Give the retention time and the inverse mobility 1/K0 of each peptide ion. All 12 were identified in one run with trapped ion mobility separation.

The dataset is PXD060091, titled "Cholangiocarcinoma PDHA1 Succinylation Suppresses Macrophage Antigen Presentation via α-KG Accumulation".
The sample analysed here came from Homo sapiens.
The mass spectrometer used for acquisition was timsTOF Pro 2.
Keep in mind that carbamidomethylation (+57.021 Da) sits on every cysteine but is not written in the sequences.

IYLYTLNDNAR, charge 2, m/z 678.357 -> 1/K0 1.003, RT 36.8 min
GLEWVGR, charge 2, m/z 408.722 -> 1/K0 0.754, RT 27.9 min
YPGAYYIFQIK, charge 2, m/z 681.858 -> 1/K0 0.988, RT 50.7 min
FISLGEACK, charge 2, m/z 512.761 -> 1/K0 0.847, RT 27.7 min
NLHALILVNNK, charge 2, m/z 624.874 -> 1/K0 0.962, RT 29.8 min
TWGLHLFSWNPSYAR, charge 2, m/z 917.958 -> 1/K0 1.142, RT 52.9 min
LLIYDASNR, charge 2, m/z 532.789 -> 1/K0 0.892, RT 28.3 min
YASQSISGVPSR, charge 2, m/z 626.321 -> 1/K0 0.915, RT 16.4 min
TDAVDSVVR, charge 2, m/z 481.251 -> 1/K0 0.824, RT 16.8 min
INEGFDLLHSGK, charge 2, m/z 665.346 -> 1/K0 1.004, RT 32.1 min
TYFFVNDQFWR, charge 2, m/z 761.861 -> 1/K0 1.035, RT 54.1 min
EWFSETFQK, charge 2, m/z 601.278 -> 1/K0 0.913, RT 38.3 min